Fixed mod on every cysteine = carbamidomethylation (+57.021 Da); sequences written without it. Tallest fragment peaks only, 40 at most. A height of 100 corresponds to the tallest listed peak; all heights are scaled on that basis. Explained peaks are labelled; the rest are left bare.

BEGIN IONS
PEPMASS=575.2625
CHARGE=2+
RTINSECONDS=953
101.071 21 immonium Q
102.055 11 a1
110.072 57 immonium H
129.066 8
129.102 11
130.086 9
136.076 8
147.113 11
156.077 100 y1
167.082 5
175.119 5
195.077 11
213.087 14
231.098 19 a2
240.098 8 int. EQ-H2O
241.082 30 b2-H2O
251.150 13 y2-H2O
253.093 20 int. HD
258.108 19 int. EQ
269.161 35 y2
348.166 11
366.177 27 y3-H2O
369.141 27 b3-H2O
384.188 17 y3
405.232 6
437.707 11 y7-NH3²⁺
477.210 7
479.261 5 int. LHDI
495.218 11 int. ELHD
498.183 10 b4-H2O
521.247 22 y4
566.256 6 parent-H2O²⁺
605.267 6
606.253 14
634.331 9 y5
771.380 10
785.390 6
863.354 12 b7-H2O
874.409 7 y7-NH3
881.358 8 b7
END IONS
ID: EEQELHDIH
Assignment confidence: 0.98
Modifications: none; Elemental formula: C48H72N14O19; Mass error: +0.5 ppm; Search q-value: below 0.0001; Taxon: Homo sapiens; Specificity: one end was not made by the enzyme

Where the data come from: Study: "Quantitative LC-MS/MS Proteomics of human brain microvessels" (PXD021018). Sample origin: Homo sapiens. Conditions of this sample: material: brain microvessels; extract: tryptic peptides (FASP). Protease: trypsin. The instrument in this experiment was Q Exactive HF; ions were fragmented by HCD.